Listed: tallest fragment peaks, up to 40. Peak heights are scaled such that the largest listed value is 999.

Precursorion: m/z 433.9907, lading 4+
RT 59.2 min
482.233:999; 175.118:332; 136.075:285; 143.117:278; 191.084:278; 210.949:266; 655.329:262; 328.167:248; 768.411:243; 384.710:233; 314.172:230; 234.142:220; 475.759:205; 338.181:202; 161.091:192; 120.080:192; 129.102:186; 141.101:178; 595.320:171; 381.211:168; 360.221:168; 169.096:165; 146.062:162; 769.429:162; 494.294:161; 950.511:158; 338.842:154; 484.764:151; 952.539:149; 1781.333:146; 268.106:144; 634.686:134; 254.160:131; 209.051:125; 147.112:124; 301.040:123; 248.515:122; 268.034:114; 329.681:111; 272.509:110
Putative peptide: RPHTYLLSIGIGSYR (confidence 99%)
Formula: C79H125N23O21
Precursor mass error: -4.8 ppm
Observed mass: 1731.934 Da
Peak identities:
482.23  y4
175.12  y1
136.08  imm(Y)
655.33  b5
328.17  b5++
768.41  b6
384.71  b6++
475.76  b8-H2O++
338.18  y2
595.32  y5
950.51  b8-H2O
484.76  b8++
254.16  b2

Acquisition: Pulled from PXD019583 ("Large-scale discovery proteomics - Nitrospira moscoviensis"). Species: Nitrospira moscoviensis. Sample details: run type: fraction series; strain: M-1; genome: NZ_CP011801.1; material: cells; medium: NOB mineral salts medium with nitrite; setting: membrane bioreactor, steady state; extract: soluble protein fraction, high pH reversed-phase fractionated; fraction: high pH fraction 7. The proteins were cleaved with trypsin. Acquired on Q Exactive.